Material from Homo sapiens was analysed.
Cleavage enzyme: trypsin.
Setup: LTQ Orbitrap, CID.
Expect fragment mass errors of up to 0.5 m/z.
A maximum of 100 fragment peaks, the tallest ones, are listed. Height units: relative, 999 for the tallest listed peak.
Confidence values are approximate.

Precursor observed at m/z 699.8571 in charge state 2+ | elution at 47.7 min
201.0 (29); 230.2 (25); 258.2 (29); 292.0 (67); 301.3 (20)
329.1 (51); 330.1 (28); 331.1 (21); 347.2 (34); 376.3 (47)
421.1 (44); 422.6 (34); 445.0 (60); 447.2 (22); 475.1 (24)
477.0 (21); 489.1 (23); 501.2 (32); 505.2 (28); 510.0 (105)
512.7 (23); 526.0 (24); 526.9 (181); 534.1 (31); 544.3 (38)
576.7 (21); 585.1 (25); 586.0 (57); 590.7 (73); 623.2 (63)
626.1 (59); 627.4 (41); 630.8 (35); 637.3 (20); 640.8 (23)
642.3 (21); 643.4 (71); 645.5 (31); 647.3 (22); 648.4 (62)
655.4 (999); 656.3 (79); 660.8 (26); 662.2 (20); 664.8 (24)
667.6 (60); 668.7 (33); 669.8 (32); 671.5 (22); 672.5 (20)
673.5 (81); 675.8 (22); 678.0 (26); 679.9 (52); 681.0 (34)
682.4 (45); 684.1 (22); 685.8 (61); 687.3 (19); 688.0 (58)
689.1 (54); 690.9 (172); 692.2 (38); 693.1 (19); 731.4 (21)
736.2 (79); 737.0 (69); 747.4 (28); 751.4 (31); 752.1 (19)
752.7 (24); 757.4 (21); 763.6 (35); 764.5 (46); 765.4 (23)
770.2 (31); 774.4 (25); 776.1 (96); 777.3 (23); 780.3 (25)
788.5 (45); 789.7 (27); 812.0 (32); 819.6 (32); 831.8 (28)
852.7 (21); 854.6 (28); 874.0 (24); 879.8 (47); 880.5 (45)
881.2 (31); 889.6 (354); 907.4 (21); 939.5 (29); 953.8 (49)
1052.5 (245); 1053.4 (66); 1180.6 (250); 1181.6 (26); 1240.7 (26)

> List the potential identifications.
[TMT6plex]-AEAFQLYQEA 99%

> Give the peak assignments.
| m/z | ion |
|---|---|
| 347.2 | y3 |
| 510.0 | y4 |
| 751.4 | y6 |
| 301.3 | b1 |
| 501.2 | b3 |
| 648.4 | b4 |
| 776.1 | b5 |
| 889.6 | b6 |
| 1052.5 | b7 |
| 1180.6 | b8 |
| 329.1 | y3-H2O |
| 880.5 | y7-H2O |
| 690.9 | prec-H2O 2+ |
| 1053.4 | b7 13C |
| 1181.6 | b8 13C |

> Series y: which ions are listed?
y3, y4 and y6.

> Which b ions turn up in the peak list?
b1, b3, b4, b5, b6, b7 and b8.

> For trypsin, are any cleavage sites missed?
No missed sites.